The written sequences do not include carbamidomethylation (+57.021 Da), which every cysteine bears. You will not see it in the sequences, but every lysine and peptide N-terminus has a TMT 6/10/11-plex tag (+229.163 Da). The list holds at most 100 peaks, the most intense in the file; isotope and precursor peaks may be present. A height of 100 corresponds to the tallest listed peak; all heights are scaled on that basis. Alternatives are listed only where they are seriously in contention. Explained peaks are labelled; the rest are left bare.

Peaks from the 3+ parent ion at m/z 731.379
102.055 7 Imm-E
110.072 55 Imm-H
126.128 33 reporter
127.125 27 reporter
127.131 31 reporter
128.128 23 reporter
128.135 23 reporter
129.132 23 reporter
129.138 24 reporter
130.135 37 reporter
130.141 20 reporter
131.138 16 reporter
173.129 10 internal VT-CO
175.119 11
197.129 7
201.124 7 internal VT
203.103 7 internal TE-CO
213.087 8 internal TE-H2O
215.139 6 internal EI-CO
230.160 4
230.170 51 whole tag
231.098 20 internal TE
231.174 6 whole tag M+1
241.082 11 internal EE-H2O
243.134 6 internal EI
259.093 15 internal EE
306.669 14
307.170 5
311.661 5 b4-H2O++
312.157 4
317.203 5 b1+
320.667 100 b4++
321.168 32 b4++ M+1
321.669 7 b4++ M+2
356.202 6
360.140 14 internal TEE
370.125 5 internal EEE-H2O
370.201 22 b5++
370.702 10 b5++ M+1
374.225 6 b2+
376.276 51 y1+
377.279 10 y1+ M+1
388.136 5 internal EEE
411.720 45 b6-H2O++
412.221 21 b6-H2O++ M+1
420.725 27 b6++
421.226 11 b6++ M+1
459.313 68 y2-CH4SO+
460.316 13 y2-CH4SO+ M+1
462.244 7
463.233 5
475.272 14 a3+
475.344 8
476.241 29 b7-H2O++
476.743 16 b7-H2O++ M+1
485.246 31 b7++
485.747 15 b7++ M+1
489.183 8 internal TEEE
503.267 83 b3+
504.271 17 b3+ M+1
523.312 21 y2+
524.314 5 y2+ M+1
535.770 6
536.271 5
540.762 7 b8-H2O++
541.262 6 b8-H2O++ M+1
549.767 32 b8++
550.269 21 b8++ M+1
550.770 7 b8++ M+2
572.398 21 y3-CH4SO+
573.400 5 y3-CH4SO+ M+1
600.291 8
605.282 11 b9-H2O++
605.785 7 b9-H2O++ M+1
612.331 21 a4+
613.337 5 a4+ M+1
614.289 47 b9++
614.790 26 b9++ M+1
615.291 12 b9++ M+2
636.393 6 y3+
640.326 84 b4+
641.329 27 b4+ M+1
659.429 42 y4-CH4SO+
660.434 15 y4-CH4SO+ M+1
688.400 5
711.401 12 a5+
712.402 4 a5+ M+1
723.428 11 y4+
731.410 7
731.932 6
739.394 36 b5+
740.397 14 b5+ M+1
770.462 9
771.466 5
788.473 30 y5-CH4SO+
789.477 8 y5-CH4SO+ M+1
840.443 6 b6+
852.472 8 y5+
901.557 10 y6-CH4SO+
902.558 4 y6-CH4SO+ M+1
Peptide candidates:
1. SGEHVTEEEIESLM[+15.9949]K, probability 0.99
Elemental formula: C87[13C]8H156N20[15N]2O34S
Explained intensity: 93%
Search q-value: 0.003
Protein match: Troponin C, skeletal muscle (Tnnc2, P20801)
Protein positions: 123-137
Precursor neutral mass: 2191.115 Da
Specificity: one end was not made by the enzyme

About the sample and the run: This one is from Mus musculus. Protease for the digest: trypsin. The instrument in this experiment was Q Exactive; ions were fragmented by HCD.